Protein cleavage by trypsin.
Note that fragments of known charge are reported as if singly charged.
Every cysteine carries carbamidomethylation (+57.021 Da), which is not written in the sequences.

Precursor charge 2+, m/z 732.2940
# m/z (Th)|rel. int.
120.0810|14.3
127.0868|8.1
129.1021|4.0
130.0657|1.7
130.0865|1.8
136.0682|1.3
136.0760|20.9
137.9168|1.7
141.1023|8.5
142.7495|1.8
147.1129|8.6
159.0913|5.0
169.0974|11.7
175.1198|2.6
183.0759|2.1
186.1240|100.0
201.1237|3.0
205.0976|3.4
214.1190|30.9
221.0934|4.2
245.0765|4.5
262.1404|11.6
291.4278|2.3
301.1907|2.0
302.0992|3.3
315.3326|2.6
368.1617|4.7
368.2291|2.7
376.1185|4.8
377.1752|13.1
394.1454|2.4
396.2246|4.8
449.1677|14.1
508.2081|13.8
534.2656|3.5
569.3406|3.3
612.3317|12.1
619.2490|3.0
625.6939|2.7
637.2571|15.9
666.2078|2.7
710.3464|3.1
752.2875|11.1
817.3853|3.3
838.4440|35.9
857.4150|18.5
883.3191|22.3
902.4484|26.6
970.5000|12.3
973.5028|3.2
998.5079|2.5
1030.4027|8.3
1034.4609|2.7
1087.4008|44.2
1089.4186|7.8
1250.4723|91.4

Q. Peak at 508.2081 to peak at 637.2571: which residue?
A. The observed gap, 129.0490, agrees with the residue mass of glutamate (E), 129.0426.

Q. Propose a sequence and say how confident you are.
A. NVYGFMDEMDDK (confident)

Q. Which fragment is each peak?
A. 147.1129 (y1), 262.1404 (y2), 508.2081 (y4), 637.2571 (y5), 883.3191 (y7), 1250.4723 (y10), 214.1190 (b2), 129.1021 (y1-H2O), 130.0865 (y1-NH3), 186.1240 (a2), 205.0976 (int. GF), 221.0934 (int. YG), 245.0765 (int. DE), 368.1617 (int. YGF), 376.1185 (int. MDE), 394.1454 (int. FMD), 120.0810 (imm(F)), 136.0760 (imm(Y))

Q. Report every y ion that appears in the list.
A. y1, y2, y4, y5, y7 and y10.

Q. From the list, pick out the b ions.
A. b2.

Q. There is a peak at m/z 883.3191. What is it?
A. The peak at m/z 883.3191 comes from y7, that is, the last 7 residues (MDEMDDK), charge 1+.

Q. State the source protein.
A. Reticulocalbin-3 (LOC113508566, A0A7E5X2Q6, Trichoplusia ni), residues 131 to 142.